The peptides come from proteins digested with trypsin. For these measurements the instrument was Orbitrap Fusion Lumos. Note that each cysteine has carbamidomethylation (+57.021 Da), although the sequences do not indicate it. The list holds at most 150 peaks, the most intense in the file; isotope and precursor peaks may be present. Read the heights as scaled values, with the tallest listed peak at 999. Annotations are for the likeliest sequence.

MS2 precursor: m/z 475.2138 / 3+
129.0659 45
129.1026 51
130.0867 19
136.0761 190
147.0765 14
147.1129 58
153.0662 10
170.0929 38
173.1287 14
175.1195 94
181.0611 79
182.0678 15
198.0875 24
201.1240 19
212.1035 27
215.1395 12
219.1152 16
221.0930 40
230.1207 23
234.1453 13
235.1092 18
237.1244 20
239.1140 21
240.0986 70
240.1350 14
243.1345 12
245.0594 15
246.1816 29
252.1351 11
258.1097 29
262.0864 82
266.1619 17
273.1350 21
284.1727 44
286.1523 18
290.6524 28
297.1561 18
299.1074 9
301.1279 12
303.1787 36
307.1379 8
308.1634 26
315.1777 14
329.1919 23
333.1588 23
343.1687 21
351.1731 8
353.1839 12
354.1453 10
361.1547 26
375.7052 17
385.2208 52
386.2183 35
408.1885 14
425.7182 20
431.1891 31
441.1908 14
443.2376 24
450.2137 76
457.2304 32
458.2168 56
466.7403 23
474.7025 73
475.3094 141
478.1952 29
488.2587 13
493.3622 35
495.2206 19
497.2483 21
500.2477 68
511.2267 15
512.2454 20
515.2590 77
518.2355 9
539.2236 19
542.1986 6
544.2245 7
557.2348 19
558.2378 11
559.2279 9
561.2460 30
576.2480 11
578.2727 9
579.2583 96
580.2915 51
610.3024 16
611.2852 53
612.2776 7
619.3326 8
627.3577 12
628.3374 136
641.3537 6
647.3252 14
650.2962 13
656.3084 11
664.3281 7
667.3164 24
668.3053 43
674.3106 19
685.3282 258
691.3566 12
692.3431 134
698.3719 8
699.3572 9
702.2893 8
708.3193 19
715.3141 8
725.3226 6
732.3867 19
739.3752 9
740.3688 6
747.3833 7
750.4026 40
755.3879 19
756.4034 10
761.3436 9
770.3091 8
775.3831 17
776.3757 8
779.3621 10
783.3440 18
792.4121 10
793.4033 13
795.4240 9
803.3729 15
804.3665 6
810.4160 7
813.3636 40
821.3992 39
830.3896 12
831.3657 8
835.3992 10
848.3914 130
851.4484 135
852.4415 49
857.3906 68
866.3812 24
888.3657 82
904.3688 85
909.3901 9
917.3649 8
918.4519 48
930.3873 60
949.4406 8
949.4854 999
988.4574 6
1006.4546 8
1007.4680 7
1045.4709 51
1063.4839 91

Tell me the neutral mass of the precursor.
Taking the proton mass 1.00728 off the m/z and then multiplying by 3 gives 1422.620 Da.

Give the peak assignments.
y1-H2O+ = 129.10; y1-NH3+ = 130.09; imm Y = 136.08; y1+ = 147.11; b2-CH4SO+ = 198.09; b2-NH3+ = 245.06; b2+ = 262.09; y2-H2O+ = 266.16; y2+ = 284.17; b3-CH4SO+ = 297.16; a3+ = 333.16; y6++ = 343.17; b3+ = 361.15; y3+ = 385.22; y9-NH3++ = 495.22; y4+ = 500.25; b6-CH4SO+ = 512.25; b6+ = 576.25; y5-H2O+ = 610.30; y5-NH3+ = 611.29; y6-H2O+ = 667.32; y6-NH3+ = 668.31; y6+ = 685.33; y7-H2O+ = 830.39; y7-NH3+ = 831.37; y7+ = 848.39; y8+ = 949.44; y9-H2O+ = 988.46; y9+ = 1006.45; y10-H2O+ = 1045.47; y10+ = 1063.48

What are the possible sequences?
NM[+15.9949]VGGTYGQDTHK (confident)

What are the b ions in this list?
b2, b3 and b6.

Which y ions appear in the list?
y1, y2, y3, y4, y6, y7, y8, y9 and y10.